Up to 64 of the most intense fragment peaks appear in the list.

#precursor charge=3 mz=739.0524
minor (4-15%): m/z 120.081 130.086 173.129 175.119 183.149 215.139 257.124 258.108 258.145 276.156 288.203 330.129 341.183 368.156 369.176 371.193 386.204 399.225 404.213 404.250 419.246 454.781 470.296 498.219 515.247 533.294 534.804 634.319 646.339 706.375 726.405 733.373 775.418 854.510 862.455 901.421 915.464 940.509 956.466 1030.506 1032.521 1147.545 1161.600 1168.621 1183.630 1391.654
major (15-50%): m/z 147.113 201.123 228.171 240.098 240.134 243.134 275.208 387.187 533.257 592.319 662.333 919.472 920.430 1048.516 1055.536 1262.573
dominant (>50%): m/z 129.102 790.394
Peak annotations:
147.113 → y1
276.156 → y2
404.213 → y3
533.257 → y4
646.339 → y5
733.373 → y6
790.394 → y7
1032.521 → y9
1147.545 → y10
1262.573 → y11
228.171 → b2
854.510 → b7
534.804 → b9^2
1183.630 → b10
592.319 → b10^2
129.102 → y1-H2O
130.086 → y1-NH3
258.145 → y2-H2O
386.204 → y3-H2O
387.187 → y3-NH3
515.247 → y4-H2O
901.421 → y8-H2O
419.246 → b7-NH3^2
330.129 → internal VDD
371.193 → internal LEQ
470.296 → internal VKLE
Assignment: KVKLEQQVDDLEGSLEQEK
Match confidence: 99%
Elemental formula: C94H159N25O36
Calculated mass: 2214.1380 Da
Neutral mass: 2214.135 Da

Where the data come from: The sample was prepared from Homo sapiens. Experimental condition: clinical group: histologically normal; time: fetal; material: heart; extract: basic reversed-phase peptide fractionation; method: basic reversed-phase fractionation, LTQ Orbitrap Elite; fraction: 06. Fragmentation = HCD.